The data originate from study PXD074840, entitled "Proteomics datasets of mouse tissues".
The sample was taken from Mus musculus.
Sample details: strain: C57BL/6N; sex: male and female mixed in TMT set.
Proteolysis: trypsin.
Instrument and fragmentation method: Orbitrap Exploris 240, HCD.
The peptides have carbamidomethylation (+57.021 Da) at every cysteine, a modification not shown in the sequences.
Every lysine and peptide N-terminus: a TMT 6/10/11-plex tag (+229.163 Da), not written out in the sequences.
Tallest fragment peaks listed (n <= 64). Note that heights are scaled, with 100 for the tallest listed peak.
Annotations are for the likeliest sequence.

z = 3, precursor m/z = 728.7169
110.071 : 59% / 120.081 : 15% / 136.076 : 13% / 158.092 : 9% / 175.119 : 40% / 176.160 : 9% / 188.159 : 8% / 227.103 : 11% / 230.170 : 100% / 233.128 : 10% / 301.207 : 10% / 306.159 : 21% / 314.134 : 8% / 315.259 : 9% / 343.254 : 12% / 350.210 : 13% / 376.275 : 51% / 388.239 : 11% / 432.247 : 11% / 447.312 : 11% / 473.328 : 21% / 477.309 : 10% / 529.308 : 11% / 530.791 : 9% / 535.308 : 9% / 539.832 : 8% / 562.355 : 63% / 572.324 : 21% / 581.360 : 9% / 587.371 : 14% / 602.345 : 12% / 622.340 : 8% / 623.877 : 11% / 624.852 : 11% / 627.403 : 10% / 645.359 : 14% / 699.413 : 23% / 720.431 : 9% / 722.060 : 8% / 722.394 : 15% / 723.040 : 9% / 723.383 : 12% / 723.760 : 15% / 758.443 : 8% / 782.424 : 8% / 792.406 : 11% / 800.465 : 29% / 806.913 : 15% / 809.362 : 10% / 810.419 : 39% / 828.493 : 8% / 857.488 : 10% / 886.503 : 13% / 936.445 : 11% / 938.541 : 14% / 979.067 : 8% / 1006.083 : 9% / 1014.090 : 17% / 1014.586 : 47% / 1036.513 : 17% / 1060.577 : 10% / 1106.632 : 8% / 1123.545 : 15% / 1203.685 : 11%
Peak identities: H immonium (110.071), F immonium (120.081), Y immonium (136.076), intact tag (230.170), internal-SPE (314.134), y(3)^2+ (350.210), y(1) (376.275), b(2) (388.239), y(6)^2+ (530.791), b(3) (535.308), y(2) (562.355), b(4) (622.340), y(3) (699.413), b(5) (723.383), a(6) (782.424), b(6)-H2O (792.406), y(4) (800.465), b(6) (810.419), b(8) (1036.513), y(6) (1060.577), b(9) (1123.545)
Peptide: TGFSTSPESPYTHWK isolated at M+1 - fairly high
Modified residues: only the fixed ones
Elemental formula: C95[13C]8H149N21[15N]2O29
Theoretical neutral mass: 2182.1101 Da
Explained intensity: 48%
Bonds covered: 11 of 14
Neutral mass: 2183.129 Da (M+1 peak)
Apparently also in the isolation window: AMVNLQIQKDNPK [z=3] - b(2) (432.247), y(2) (473.328), y(3) (587.371), b(4) (645.359), b(5) (758.443), b(6) (886.503)